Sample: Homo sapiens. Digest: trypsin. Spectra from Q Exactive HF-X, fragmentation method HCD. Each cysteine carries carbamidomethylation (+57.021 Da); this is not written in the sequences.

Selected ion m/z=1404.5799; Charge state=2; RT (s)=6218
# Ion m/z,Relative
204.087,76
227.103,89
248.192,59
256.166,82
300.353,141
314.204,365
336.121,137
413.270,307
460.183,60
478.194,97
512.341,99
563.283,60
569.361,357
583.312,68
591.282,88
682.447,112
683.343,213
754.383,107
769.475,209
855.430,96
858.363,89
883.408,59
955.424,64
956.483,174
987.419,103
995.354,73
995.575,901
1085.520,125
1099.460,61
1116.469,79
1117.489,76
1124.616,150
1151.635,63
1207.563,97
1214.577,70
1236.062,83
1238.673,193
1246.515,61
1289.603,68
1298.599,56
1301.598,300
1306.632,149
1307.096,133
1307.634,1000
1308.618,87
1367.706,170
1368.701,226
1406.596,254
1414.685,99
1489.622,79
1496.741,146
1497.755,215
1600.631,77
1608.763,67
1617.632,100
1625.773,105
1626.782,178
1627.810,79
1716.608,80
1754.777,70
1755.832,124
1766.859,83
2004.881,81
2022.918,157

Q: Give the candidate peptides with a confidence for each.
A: AAYGDLS(+79.97)S(+79.97)EEEEENEPESLGVVYK(+4.03) (prob. 99%)

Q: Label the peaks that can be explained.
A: {"internal-GVV": 256.166, "y2": 314.204, "internal-YGD": 336.121, "y3": 413.270, "b5-H2O": 460.183, "b5": 478.194, "y4": 512.341, "a6": 563.283, "y5": 569.361, "internal-PESLGV": 583.312, "b6": 591.282, "y6": 682.447, "y7": 769.475, "y9": 995.575, "y10": 1124.616, "y11": 1238.673, "y12": 1367.706, "y12 iso1": 1368.701, "y13": 1496.741, "y13 iso1": 1497.755, "y14-NH3": 1608.763, "y14": 1625.773, "y14 iso1": 1626.782}

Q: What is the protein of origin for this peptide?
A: E3 ubiquitin-protein ligase RNF113A (RNF113A, O15541), residues 78 to 101.

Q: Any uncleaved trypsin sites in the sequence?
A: Zero missed sites.